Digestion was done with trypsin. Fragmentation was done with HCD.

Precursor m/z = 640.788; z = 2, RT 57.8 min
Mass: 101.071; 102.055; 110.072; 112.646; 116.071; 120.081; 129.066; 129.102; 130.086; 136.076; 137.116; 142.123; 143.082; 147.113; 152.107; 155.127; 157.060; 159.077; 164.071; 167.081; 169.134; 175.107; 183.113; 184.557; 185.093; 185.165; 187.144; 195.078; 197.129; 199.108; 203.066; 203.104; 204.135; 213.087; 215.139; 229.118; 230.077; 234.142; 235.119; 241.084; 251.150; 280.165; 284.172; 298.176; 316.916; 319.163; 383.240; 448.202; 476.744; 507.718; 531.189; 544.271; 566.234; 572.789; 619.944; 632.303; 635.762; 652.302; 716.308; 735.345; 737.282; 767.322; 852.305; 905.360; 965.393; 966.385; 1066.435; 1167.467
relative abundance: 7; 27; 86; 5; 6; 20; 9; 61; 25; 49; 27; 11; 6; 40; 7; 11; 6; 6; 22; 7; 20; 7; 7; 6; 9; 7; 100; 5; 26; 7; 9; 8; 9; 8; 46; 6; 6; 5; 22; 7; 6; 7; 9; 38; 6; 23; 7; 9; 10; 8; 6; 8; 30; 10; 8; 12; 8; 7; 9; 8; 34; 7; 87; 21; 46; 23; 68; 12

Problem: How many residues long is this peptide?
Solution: A total of 11 residues.

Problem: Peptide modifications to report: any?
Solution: Yes, specifically deamidation on N5 and carbamidomethylation on C6.

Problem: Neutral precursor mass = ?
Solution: It is 1279.561 Da, since (m/z − 1.00728) × 2 gives that value.

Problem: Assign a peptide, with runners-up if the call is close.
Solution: LTTIN(deam)C(cam)EEGDK
Confidence: high

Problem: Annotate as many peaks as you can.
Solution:
m/z 147.11: y1
m/z 319.16: y3
m/z 448.20: y4
m/z 737.28: y6
m/z 852.31: y7
m/z 965.39: y8
m/z 1066.44: y9
m/z 1167.47: y10
m/z 215.14: b2
m/z 129.10: y1-18
m/z 130.09: y1-17
m/z 197.13: b2-18
m/z 298.18: b3-18
m/z 187.14: a2
m/z 175.11: int TT-28
m/z 185.09: int TT-18
m/z 203.10: int TT
m/z 229.12: int IN(deam)
m/z 102.06: immonium E

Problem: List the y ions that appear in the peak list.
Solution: y1, y3, y4, y6, y7, y8, y9 and y10.

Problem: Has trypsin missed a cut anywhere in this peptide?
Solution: None were missed.

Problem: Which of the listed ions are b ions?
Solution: b2.